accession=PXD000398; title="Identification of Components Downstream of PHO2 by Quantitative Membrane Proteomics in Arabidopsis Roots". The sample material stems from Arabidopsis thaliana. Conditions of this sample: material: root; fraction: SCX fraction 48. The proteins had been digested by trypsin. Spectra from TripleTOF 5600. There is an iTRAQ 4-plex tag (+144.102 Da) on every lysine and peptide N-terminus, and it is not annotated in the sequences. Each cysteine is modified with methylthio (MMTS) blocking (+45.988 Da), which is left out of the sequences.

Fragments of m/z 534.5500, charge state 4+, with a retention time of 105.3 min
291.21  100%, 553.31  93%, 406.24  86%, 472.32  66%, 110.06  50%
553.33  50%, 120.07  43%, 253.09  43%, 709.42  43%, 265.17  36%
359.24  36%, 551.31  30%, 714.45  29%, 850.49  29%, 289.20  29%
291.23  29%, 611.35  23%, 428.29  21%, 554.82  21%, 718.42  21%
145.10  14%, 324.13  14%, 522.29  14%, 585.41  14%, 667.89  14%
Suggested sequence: ITLLEAADHILTM[Oxidation]FDK (confidence 0.99)
Modifications: oxidation on M13
Elemental formula: C91[13C]6H159N21[15N]2O28S
Precursor error: +5.7 ppm
Share of listed intensity explained: 50%
Bond coverage: 10 of 15
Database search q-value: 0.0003
Measured neutral mass: 2134.171 Da
Residues the ladder does not order: I1-T2, A6-H9, D15-K16
Explained peaks: y2 at 406.24; y3 at 553.31; b2 at 359.24; b3 at 472.32; b4 at 585.41; b5 at 714.45; b9^2 at 554.82; b10^2 at 611.35; b11^2 at 667.89; b12^2 at 718.42; y6-CH4SO at 850.49; b12-H2O^2 at 709.42